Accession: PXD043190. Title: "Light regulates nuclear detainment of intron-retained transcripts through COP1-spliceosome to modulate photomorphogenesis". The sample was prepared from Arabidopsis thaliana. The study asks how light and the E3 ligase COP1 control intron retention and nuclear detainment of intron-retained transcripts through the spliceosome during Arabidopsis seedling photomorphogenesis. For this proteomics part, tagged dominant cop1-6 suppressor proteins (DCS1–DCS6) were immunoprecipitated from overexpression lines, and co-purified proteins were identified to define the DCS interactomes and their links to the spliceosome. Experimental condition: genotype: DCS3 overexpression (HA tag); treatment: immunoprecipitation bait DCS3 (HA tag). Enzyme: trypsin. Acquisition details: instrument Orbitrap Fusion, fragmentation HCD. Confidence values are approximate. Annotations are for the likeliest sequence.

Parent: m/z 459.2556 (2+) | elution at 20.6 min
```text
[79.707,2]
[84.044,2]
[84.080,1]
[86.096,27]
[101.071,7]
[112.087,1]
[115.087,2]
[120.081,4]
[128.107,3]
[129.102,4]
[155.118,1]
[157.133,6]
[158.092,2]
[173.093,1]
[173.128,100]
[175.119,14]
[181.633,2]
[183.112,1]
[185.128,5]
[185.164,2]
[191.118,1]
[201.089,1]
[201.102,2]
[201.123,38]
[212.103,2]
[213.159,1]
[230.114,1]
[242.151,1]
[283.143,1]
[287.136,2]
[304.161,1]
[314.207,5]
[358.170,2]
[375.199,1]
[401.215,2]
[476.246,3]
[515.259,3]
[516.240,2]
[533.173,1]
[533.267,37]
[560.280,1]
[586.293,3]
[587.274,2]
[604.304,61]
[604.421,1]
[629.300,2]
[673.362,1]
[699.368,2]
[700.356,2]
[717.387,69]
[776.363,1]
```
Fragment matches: 175.119 = y1, 304.161 = y2, 375.199 = y3, 476.246 = y4, 533.267 = y5, 604.304 = y6, 717.387 = y7, 201.123 = b2, 314.207 = b3, 158.092 = y1-NH3, 287.136 = y2-NH3, 358.170 = y3-NH3, 230.114 = y4-NH3(2+), 515.259 = y5-H2O, 516.240 = y5-NH3, 586.293 = y6-H2O, 587.274 = y6-NH3, 700.356 = y7-NH3, 183.112 = b2-H2O, 173.128 = a2, 157.133 = internal IA-CO, 173.093 = internal TA, 185.128 = internal IA, 185.164 = internal VI-CO, 201.089 = internal AE, 213.159 = internal VI, 242.151 = internal IAG, 84.044 = imm. E-H2O, 86.096 = imm. L/I, 112.087 = imm. R-NH3
Matches:
- TVIAGTAER - 0.99
Mods: none; Elemental formula: C38H68N12O14; Error: -1.2 ppm; Matched intensity: 90%; Bonds covered: 7 of 8; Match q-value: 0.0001; Measured neutral mass: 916.497 Da